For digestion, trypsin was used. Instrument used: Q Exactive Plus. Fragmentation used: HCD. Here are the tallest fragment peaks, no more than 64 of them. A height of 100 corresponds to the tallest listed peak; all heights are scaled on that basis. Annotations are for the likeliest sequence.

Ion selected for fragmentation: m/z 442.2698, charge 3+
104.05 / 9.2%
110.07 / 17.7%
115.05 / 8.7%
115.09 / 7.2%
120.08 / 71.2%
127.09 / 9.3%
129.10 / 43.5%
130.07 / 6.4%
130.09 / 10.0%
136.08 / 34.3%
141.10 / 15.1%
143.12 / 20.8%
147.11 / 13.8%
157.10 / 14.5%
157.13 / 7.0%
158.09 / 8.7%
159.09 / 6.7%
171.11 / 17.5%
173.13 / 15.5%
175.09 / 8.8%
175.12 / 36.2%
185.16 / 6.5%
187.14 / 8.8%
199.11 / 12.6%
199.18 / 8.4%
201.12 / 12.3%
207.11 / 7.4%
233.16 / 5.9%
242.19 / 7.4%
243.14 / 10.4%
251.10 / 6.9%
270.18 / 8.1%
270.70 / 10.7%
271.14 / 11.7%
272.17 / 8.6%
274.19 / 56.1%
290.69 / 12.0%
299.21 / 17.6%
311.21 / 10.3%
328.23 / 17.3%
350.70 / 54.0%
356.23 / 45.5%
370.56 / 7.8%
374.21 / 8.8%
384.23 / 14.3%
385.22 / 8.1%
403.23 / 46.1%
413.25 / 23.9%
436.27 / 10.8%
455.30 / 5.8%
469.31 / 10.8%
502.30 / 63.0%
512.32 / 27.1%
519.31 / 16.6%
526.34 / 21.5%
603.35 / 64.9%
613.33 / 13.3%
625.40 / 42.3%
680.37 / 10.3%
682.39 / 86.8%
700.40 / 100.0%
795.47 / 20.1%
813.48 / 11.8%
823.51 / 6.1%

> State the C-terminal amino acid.
Arginine, R.

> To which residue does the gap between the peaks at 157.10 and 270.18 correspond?
The spacing of 113.08 matches leucine or isoleucine (L/I), whose residue mass is 113.08.

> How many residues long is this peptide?
Residues: 11.

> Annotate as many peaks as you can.
175.12 (y1) | 274.19 (y2) | 403.23 (y3) | 502.30 (y4) | 603.35 (y5) | 700.40 (y6) | 350.70 (y6++) | 813.48 (y7) | 157.10 (b2) | 270.18 (b3) | 512.32 (b4) | 625.40 (b5) | 823.51 (b7) | 158.09 (y1-NH3) | 385.22 (y3-H2O) | 682.39 (y6-H2O) | 795.47 (y7-H2O) | 519.31 (y8-H2O++) | 129.10 (a2) | 242.19 (a3) | 436.27 (precursor-H2O+++) | 143.12 (int(GI-CO)) | 171.11 (int(GI)) | 173.13 (int(TV-CO)) | 199.11 (int(PT)) | 201.12 (int(TV)) | 328.23 (int(IK[+114.0429]-CO)) | 356.23 (int(IK[+114.0429])) | 413.25 (int(GIK[+114.0429])) | 469.31 (int(IK[+114.0429]L)) | 526.34 (int(GIK[+114.0429]L))

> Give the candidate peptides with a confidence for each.
* VGIK[+114.0429]LPTVEVR [firm, 99%]

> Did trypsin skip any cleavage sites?
None.

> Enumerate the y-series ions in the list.
y1, y2, y3, y4, y5, y6 and y7.

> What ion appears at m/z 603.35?
The peak at m/z 603.35 is assigned to y5, which represents the last 5 residues (TVEVR), charge 1+.